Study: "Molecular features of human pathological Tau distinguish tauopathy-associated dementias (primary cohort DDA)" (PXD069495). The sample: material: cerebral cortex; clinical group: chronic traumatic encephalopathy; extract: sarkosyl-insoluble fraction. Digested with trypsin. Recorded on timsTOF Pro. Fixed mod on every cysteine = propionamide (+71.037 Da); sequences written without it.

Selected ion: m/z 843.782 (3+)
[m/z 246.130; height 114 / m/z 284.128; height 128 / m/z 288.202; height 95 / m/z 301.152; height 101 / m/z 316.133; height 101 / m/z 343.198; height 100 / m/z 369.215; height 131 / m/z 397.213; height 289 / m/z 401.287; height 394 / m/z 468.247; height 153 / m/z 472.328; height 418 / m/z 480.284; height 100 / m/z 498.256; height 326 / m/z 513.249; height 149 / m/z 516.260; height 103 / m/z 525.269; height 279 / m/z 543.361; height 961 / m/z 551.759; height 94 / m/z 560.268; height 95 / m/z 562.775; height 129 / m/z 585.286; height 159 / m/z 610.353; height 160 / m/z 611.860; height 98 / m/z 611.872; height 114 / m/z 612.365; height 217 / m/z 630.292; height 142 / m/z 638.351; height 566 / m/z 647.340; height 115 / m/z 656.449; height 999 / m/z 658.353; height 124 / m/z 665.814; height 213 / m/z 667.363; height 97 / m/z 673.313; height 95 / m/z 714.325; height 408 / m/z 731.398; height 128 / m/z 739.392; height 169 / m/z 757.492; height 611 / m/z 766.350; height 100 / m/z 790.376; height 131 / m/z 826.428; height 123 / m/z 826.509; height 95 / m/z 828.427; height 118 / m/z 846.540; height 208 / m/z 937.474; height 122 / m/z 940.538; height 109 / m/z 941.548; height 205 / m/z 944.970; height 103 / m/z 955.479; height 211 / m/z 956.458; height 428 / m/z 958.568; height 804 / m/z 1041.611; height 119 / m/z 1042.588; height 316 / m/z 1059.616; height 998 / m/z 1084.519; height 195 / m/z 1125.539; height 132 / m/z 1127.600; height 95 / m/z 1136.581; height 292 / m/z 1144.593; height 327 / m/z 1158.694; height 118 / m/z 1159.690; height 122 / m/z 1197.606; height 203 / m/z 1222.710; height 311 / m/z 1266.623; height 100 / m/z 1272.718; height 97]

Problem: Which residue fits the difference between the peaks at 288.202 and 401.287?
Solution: That is a gap of 113.085, so it matches leucine or isoleucine (L/I) (residue mass 113.084).

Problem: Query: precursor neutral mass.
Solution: In daltons, 2528.324, from (m/z − 1.00728) × 3.

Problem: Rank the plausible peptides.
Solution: GALPEGITSELECVTNSTLAAIIR (very high)

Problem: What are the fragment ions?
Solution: 288.202 y2 | 401.287 y3 | 468.247 b5 | 472.328 y4 | 498.256 int(PEGIT) | 525.269 b6 | 543.361 y5 | 585.286 int(PEGITS) | 610.353 a7 | 638.351 b7 | 656.449 y6 | 658.353 y12-NH3++ | 731.398 y13++ | 739.392 b8 | 757.492 y7 | 826.428 b9 | 826.509 y8-H2O | 937.474 b10-H2O | 941.548 y9-NH3 | 955.479 b10 | 958.568 y9 | 1041.611 y10-H2O | 1042.588 y10-NH3 | 1059.616 y10 | 1144.593 y21++ | 1158.694 y11 | 1159.690 y11 iso1 | 1197.606 b12

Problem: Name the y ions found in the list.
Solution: y2, y3, y4, y5, y6, y7, y9, y10, y11, y13 and y21.